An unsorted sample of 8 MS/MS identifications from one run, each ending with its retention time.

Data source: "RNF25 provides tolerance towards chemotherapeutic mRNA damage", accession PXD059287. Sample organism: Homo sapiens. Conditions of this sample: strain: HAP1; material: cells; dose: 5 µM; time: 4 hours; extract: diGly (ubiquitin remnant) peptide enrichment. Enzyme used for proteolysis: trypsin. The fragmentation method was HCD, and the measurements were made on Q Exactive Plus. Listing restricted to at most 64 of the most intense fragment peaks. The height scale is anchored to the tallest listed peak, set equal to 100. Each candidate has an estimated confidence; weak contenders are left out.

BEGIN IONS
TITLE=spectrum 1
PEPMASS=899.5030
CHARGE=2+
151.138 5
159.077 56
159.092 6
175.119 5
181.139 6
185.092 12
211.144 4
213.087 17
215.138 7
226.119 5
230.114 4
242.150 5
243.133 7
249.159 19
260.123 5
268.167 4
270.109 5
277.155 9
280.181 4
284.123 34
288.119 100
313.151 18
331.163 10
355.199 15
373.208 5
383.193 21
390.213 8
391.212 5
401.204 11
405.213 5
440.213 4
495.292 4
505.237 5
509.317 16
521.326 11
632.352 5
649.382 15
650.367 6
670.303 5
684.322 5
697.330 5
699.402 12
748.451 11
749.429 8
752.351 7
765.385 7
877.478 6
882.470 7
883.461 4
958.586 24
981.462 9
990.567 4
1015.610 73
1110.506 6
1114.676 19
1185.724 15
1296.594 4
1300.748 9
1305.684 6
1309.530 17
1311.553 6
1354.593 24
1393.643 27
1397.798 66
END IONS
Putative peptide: SAELPDAVGPIVQLQEK(+4.03) [secure, 99%]
Fragment matches: {"151.138": "y1", "159.077": "b2", "185.092": "int(PD-CO)", "211.144": "int(LP)", "213.087": "int(PD)", "215.138": "int(EL-CO)", "242.150": "int(QL)", "243.133": "int(EL)", "260.123": "a3", "268.167": "int(GPI)", "270.109": "b3-H2O", "280.181": "y2", "284.123": "int(PDA)", "288.119": "b3", "373.208": "a4", "383.193": "b4-H2O", "391.212": "y3-NH3", "401.204": "b4", "440.213": "int(PDAVG)", "521.326": "y4", "632.352": "y5-NH3", "649.382": "y5", "684.322": "b7", "699.402": "y13²⁺", "748.451": "y6", "765.385": "b8-H2O", "958.586": "y8", "1015.610": "y9", "1114.676": "y10", "1185.724": "y11", "1300.748": "y12", "1397.798": "y13"}
RT (min): 64.6

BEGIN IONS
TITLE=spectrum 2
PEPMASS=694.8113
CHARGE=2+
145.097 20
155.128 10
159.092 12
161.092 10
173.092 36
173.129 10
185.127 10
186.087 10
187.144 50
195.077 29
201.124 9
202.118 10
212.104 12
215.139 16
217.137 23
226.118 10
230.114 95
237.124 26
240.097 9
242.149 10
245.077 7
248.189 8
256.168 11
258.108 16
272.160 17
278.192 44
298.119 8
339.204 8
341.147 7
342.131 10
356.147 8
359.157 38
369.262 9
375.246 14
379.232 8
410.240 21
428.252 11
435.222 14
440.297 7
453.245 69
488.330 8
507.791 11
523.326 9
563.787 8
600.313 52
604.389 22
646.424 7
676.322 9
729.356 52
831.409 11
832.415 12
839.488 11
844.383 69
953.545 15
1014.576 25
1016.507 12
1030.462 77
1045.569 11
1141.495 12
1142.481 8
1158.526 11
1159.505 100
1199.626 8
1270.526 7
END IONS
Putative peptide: TQEWDEFPNGR(+10.01) [secure, 99%]
Fragment matches: {"159.092": "imm. W", "185.127": "y1", "202.118": "a2", "212.104": "b2-H2O", "230.114": "b2", "240.097": "int(QE-H2O)", "242.149": "y2", "245.077": "int(DE)", "258.108": "int(QE)", "341.147": "b3-H2O", "342.131": "b3-NH3", "359.157": "b3", "453.245": "y4", "600.313": "y5", "729.356": "y6", "844.383": "y7", "1030.462": "y8", "1141.495": "y9-H2O", "1142.481": "y9-NH3", "1159.505": "y9", "1270.526": "y10-NH3"}
RT (min): 45.9

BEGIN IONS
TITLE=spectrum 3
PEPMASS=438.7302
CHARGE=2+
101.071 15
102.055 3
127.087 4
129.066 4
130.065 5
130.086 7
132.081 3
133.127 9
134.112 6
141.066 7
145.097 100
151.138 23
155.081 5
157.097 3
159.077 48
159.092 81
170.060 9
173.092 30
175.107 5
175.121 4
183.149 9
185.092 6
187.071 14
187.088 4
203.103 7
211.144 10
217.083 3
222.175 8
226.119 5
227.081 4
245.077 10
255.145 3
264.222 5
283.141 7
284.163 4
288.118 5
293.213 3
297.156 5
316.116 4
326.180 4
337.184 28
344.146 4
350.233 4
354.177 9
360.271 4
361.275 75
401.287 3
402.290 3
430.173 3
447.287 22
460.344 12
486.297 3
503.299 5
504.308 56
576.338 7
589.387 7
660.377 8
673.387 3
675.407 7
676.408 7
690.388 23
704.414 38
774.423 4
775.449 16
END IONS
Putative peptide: DAWGPGAAK(+4.03) [secure, 99%]
Fragment matches: {"133.127": "y1-H2O", "134.112": "y1-NH3", "151.138": "y1", "159.077": "a2", "159.092": "imm. W", "187.071": "b2", "222.175": "y2", "226.119": "int(PGA)", "283.141": "int(GPGA)", "293.213": "y3", "297.156": "int(PGAA)", "337.184": "y7-NH3²⁺", "350.233": "y4", "430.173": "b4", "447.287": "y5", "504.308": "y6", "690.388": "y7"}
RT (min): 30.0

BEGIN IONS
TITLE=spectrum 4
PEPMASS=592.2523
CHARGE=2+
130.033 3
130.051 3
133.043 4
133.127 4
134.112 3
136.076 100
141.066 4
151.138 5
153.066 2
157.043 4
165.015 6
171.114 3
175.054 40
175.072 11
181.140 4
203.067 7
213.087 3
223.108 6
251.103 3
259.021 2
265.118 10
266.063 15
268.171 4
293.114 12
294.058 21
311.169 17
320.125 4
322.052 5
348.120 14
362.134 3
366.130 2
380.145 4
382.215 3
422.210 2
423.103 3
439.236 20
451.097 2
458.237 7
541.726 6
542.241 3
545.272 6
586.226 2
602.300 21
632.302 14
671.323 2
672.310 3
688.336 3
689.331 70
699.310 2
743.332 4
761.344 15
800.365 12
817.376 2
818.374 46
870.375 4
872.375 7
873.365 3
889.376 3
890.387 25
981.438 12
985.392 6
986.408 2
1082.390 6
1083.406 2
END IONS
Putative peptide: DSYESYGNSR(+6.02) [secure, 99%]
Fragment matches: {"136.076": "imm. Y", "175.072": "a2", "181.140": "y1", "203.067": "b2", "223.108": "int(SY-CO)", "251.103": "int(SY)", "265.118": "int(YE-CO)", "268.171": "y2", "293.114": "int(YE)", "348.120": "b3-H2O", "362.134": "int(SYE-H2O)", "366.130": "b3", "380.145": "int(SYE)", "382.215": "y3", "422.210": "y4-NH3", "439.236": "y4", "602.300": "y5", "671.323": "y6-H2O", "672.310": "y6-NH3", "689.331": "y6", "800.365": "y7-H2O", "818.374": "y7", "981.438": "y8"}
RT (min): 24.4

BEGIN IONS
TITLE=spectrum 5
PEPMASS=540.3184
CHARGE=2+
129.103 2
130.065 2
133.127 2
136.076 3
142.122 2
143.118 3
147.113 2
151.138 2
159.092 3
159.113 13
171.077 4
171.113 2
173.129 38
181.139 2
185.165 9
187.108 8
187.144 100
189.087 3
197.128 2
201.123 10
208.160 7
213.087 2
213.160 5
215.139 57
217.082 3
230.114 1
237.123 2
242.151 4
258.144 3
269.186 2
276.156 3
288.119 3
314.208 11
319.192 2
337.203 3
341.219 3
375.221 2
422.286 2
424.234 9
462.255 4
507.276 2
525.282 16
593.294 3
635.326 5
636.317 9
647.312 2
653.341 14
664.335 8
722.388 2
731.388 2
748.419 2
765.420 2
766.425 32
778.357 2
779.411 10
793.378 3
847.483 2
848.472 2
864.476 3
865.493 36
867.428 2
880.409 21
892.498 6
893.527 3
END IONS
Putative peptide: TLVLQTSEGK(+4.03) [secure, 99%]
Fragment matches: {"133.127": "y1-H2O", "151.138": "y1", "171.077": "int(TS-H2O)", "185.165": "int(LV-CO)", "187.144": "a2", "189.087": "int(TS)", "197.128": "b2-H2O", "208.160": "y2", "213.160": "int(LV)", "215.139": "b2", "217.082": "int(SE)", "230.114": "int(QT)", "242.151": "int(LQ)", "314.208": "b3", "319.192": "y3-H2O", "337.203": "y3", "341.219": "int(VLQ)", "424.234": "y4", "507.276": "y5-H2O", "525.282": "y5", "635.326": "y6-H2O", "636.317": "y6-NH3", "653.341": "y6", "748.419": "y7-H2O", "766.425": "y7", "847.483": "y8-H2O", "848.472": "y8-NH3", "865.493": "y8"}
RT (min): 34.9

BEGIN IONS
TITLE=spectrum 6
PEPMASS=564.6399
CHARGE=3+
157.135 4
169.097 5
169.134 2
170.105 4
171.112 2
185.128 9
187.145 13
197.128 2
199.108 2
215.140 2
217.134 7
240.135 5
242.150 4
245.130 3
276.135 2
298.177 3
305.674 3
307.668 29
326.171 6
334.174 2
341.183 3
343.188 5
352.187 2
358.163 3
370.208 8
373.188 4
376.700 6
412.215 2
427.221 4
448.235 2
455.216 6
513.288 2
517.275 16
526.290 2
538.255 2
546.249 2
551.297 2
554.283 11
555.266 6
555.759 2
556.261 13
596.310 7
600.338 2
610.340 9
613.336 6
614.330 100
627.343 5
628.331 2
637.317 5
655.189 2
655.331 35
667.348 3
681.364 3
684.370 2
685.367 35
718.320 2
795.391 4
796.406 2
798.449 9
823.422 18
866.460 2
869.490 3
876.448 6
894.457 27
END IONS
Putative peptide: TPVEEVPAAIAPFQGR(+10.01) [secure, 99%]
Fragment matches: {"169.097": "int(PA)", "169.134": "int(PV-CO)", "171.112": "a2", "185.128": "y1", "197.128": "int(PV)", "199.108": "b2", "217.134": "int(PF-CO)", "240.135": "int(PAA)", "242.150": "y2", "245.130": "int(PF)", "276.135": "int(FQ)", "298.177": "b3", "307.668": "y5²⁺", "326.171": "int(PVE)", "343.188": "y6²⁺", "358.163": "int(VEE)", "370.208": "y3", "373.188": "int(PFQ)", "427.221": "b4", "455.216": "int(PVEE)", "517.275": "y4", "538.255": "b5-H2O", "554.283": "int(PVEEV)", "556.261": "b5", "614.330": "y5", "637.317": "b6-H2O", "655.331": "b6", "685.367": "y6", "798.449": "y7", "823.422": "b8", "866.460": "a9", "869.490": "y8", "876.448": "b9-H2O", "894.457": "b9"}
RT (min): 61.5

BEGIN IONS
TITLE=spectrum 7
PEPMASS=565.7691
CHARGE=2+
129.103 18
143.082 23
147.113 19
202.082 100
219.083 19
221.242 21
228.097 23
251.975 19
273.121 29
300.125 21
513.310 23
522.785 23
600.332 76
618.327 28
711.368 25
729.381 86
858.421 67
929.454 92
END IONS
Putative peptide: SNAEESSLQR(+10.01) [secure, 99%]
Fragment matches: {"202.082": "b2", "273.121": "b3", "513.310": "y4", "600.332": "y5", "711.368": "y6-H2O", "729.381": "y6", "858.421": "y7", "929.454": "y8"}
RT (min): 19.4

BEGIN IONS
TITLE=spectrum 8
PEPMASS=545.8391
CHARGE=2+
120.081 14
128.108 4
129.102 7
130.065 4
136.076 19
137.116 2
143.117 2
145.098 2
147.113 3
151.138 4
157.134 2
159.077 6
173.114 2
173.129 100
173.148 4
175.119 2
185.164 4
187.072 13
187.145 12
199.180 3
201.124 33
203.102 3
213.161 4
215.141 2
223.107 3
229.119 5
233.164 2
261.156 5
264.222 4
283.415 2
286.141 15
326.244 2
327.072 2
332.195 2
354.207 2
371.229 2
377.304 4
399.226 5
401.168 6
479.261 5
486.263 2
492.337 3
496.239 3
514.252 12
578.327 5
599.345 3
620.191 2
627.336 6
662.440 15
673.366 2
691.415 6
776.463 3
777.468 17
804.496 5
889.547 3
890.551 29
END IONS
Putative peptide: TVIDGLDLLK(+4.03) [secure, 99%]
Fragment matches: {"151.138": "y1", "173.129": "a2", "185.164": "int(VI-CO)", "201.124": "b2", "213.161": "int(VI)", "229.119": "int(ID)", "264.222": "y2", "286.141": "int(IDG)", "377.304": "y3", "399.226": "int(IDGL)", "401.168": "int(DGLD)", "486.263": "b5", "492.337": "y4", "599.345": "b6", "662.440": "y6", "777.468": "y7", "890.551": "y8"}
RT (min): 67.7